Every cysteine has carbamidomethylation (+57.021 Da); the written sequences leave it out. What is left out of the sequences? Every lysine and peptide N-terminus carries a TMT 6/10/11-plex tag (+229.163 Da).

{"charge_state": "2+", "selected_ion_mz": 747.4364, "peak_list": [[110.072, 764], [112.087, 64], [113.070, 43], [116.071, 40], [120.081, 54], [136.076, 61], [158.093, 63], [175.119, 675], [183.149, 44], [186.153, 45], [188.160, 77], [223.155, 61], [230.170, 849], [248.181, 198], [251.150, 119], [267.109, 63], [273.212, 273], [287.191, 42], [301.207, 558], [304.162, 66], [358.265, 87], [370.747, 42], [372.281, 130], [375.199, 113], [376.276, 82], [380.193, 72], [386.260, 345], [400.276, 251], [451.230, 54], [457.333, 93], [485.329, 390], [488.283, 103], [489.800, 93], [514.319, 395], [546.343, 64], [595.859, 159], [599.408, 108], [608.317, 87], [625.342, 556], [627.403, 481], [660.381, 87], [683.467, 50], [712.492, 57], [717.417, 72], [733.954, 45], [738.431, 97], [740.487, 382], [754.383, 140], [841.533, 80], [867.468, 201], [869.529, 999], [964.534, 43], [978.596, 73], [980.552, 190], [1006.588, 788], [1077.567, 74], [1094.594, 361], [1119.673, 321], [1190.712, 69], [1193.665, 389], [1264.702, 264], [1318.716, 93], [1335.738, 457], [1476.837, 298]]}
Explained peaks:
m/z 110.072: immonium H
m/z 112.087: immonium R-17
m/z 158.093: y1-17
m/z 175.119: y1
m/z 223.155: int HL-28
m/z 230.170: whole tag
m/z 251.150: int HL
m/z 267.109: int EH
m/z 273.212: a1
m/z 301.207: b1
m/z 304.162: y2
m/z 372.281: a2
m/z 375.199: y3
m/z 380.193: int LEH
m/z 400.276: b2
m/z 451.230: int EHLA
m/z 488.283: y4
m/z 514.319: b3
m/z 595.859: b9^2
m/z 599.408: a4
m/z 608.317: y5-17
m/z 625.342: y5
m/z 627.403: b4
m/z 660.381: b10^2
m/z 712.492: a5
m/z 738.431: parent-18^2
m/z 740.487: b5
m/z 754.383: y6
m/z 841.533: a6
m/z 867.468: y7
m/z 869.529: b6
m/z 978.596: a7
m/z 980.552: y8
m/z 1006.588: b7
m/z 1077.567: y9-17
m/z 1094.594: y9
m/z 1119.673: b8
m/z 1190.712: b9
m/z 1193.665: y10
Peptide: AVNLLEHLAER
Assignment confidence: 99%
Molecular formula: C63[13C]4H113N18[15N]O19 | Theoretical neutral mass: 1492.8565 Da | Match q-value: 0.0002 | Protein: Dihydroneopterin aldolase (folB, P56740) | Residues: 69-79 | Neutral mass: 1492.858 Da | Order not fixed by the main ion series: none

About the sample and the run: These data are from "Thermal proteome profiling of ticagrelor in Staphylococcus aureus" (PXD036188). Organism(s): Staphylococcus aureus. The proteins underwent trypsin digestion. The spectra were recorded on Q Exactive.